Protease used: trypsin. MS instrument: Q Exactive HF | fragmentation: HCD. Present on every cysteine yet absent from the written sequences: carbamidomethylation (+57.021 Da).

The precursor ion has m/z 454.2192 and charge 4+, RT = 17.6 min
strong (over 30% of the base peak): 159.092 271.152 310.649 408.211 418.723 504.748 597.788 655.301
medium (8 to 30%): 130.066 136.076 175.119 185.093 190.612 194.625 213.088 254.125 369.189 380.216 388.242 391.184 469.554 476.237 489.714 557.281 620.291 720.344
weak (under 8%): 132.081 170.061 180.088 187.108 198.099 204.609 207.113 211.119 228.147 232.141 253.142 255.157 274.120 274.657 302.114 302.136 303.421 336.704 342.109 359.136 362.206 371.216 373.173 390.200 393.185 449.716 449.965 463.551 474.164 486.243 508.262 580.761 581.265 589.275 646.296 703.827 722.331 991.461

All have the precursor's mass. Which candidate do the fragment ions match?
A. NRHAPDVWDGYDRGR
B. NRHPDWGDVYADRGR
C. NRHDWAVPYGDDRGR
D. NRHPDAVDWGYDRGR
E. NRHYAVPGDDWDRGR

B.

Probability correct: 99%
What each peak is:
175.119	y1
232.141	y2
388.242	y3
194.625	y3²⁺
369.189	y6²⁺
418.723	y7²⁺
476.237	y8²⁺
504.748	y9²⁺
597.788	y10²⁺
655.301	y11²⁺
703.827	y12²⁺
469.554	y12³⁺
271.152	b2
408.211	b3
204.609	b3²⁺
620.291	b5
310.649	b5²⁺
489.714	b8²⁺
371.216	y3-NH3
486.243	y4-NH3
557.281	y5-NH3
720.344	y6-NH3
991.461	y9-NH3
589.275	y10-NH3²⁺
646.296	y11-H2O²⁺
253.142	b2-H2O
254.125	b2-NH3
390.200	b3-H2O
391.184	b3-NH3
302.136	b5-NH3²⁺
380.216	a3
449.716	precursor-H2O⁴⁺
449.965	precursor-NH3⁴⁺
185.093	internal PD-CO
213.088	internal PD
274.120	internal DW-CO
302.114	internal DW
359.136	internal DWG
474.164	internal DWGD
136.076	Y immonium
159.092	W immonium